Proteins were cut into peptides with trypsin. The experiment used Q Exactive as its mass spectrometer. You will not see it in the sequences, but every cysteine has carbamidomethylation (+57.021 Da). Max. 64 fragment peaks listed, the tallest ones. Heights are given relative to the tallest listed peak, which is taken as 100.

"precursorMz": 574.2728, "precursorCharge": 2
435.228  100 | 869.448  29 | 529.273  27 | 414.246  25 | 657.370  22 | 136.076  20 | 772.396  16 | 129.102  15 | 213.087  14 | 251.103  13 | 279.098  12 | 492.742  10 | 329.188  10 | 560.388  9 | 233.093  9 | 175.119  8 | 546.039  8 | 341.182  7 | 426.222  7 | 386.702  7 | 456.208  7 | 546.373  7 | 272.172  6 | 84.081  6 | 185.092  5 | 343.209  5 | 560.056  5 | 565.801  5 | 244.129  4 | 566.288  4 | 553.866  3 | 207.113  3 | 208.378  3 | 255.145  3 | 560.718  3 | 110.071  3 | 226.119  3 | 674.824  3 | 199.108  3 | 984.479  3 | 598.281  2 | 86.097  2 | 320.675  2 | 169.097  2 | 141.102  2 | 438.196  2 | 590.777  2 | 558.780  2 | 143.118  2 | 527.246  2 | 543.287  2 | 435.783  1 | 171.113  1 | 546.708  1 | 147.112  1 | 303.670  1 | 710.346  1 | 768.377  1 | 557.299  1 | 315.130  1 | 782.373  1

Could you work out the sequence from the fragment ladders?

Since the precursor at m/z 574.2728 has charge 2+, its neutral mass is 1146.531 Da.

Beginning at water plus a proton (19.018), read the y ions from the C-terminus:
y1 175.119: +156.101 = R
y2 272.172: +97.053 = P
y3 343.209: +71.037 = A
y4 414.246: +71.037 = A
y5 529.273: +115.027 = D
y6 657.370: +128.097 = K
y7 772.396: +115.026 = D
y8 869.448: +97.052 = P
y9 984.479: +115.031 = D
Subtracting the last y ion from MH+: 163.06 = Y

Record: peptide YDPDKDAAPR, matched; mass 1146.531 Da, calculated.

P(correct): 99%
What each peak is: imm(K-NH3) (84.08), imm(Y) (136.08), int AP-CO (141.10), int AP (169.10), y_1 (175.12), int DP-CO (185.09), int DP (213.09), int DK (244.13), a_2 (251.10), y_2-NH3 (255.15), y_2 (272.17), b_2 (279.10), y_6-NH3^2 (320.68), y_6^2 (329.19), int PDK (341.18), y_3 (343.21), y_7^2 (386.70), y_4 (414.25), y_8-H2O^2 (426.22), y_8^2 (435.23), int DPDK (456.21), y_9^2 (492.74), int PDKDA (527.25), y_5 (529.27), int PDKDAA (598.28), y_6 (657.37), y_7 (772.40), y_8 (869.45), y_9 (984.48)